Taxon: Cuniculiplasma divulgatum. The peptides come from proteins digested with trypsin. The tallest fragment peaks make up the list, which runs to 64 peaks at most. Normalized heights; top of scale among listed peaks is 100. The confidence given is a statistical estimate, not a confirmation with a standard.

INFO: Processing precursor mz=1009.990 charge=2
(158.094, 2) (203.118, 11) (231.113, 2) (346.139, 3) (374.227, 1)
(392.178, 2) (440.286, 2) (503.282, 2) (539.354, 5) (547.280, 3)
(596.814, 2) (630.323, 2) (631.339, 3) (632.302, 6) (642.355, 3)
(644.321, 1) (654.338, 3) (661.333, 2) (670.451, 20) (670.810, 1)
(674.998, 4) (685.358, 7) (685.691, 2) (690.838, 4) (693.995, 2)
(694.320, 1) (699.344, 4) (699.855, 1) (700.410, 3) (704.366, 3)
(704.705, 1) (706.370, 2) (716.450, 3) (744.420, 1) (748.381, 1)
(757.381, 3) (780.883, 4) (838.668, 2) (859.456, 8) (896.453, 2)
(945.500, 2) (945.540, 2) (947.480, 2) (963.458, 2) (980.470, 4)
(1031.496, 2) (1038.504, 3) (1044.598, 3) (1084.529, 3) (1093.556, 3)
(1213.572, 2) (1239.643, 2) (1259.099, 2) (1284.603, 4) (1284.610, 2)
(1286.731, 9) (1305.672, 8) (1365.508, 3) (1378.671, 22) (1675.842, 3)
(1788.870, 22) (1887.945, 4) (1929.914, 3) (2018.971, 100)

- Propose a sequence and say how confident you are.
  MVDLYLAEHDETVENLK
Estimated confidence: almost certain

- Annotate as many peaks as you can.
  a2 = 203.118 | b2 = 231.113 | b3 = 346.139 | y4 = 503.282 | y12-NH3++ = 690.838 | y12++ = 699.344 | y13++ = 780.883 | y8 = 947.480 | y9 = 1084.529 | y10 = 1213.572 | y11 = 1284.610 | y15 = 1788.870 | y16 = 1887.945 | precursor = 2018.971

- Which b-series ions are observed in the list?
  b2 and b3.

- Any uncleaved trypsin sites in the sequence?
  No.

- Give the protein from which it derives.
  2-oxoglutarate synthase subunit KorA (CSP5_0284, A0A1N5SMJ9), residues 366 to 382; number of other genes with the same peptide: 1.

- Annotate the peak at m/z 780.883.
  m/z 780.883 is labelled y13++, which refers to the last 13 residues (YLAEHDETVENLK), charge 2+.